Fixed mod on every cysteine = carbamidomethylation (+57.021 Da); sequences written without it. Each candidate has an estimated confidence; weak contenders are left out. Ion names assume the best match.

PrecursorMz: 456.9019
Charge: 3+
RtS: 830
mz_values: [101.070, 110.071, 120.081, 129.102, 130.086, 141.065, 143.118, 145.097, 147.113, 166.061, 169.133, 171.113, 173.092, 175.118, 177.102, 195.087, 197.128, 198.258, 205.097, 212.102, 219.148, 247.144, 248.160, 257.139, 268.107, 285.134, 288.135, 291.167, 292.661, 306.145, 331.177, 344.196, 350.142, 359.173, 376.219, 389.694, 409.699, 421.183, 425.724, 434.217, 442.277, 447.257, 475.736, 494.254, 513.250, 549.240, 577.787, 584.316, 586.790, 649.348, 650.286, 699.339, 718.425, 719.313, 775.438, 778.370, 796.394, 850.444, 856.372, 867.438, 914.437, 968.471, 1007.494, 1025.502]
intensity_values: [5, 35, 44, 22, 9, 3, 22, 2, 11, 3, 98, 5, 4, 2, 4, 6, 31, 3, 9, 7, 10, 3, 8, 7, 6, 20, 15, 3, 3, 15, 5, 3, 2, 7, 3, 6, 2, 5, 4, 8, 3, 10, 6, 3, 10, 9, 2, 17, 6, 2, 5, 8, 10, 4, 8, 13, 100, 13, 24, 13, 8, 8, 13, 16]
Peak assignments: 147.113 = y1 +K; 248.160 = y2 +T; 376.219 = y3 +Q; 447.257 = y4 +A; 584.316 = y5 +H; 292.661 = y5++; 699.339 = y6 +D; 796.394 = y7 +P; 867.438 = y8 +A; 434.217 = y8++; 968.471 = y9 +T; 1025.502 = y10 +G; 513.250 = y10++; 586.790 = y11++ +F; 197.128 = b2 +PV; 344.196 = b3 +F; 129.102 = y1-H2O; 130.086 = y1-NH3; 389.694 = y7-H2O++; 475.736 = y9-H2O++; 1007.494 = y10-H2O; 577.787 = y11-H2O++; 169.133 = a2; 145.097 = int(TA-CO); 173.092 = int(TA); 177.102 = int(FG-CO); 205.097 = int(FG); 219.148 = int(VF-CO); 247.144 = int(VF); 288.135 = int(FGT-H2O); 306.145 = int(FGT); 421.183 = int(APDH); 549.240 = int(PDHAQ); 650.286 = int(PDHAQT); 101.070 = imm Q; 110.071 = imm H; 120.081 = imm F
Match: PVFGTAPDHAQTK (prob. 0.99)
Mods: none | Theoretical neutral mass: 1367.6834 Da | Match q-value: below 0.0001 | From protein: Glucose-6-phosphate 1-epimerase (SMACR_04833, A0A8S8ZRA4) | Residues: 86-98 | Taxon: Sordaria macrospora | Observed mass: 1367.684 Da | Specificity: one end was not made by the enzyme

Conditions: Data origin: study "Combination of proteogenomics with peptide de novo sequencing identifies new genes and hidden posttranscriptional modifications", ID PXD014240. Biological source: Sordaria macrospora. Proteogenomics study refining the genome annotation of the model fungus Sordaria macrospora by combining database searches, six-frame translation and de novo peptide sequencing. Wild-type mycelium was grown in different media (BMM, CM, SWG) and for different times (2 to 7 days) to cover developmental and physiological states, including detection of A-to-I RNA editing events. Conditions of this sample: strain: R19027 (wild type); genotype: wild type; genome: PRJNA391581; material: mycelium; time: 7 days; medium: BMM liquid medium; method: trypsin digestion, pH 8. Proteolysis: trypsin.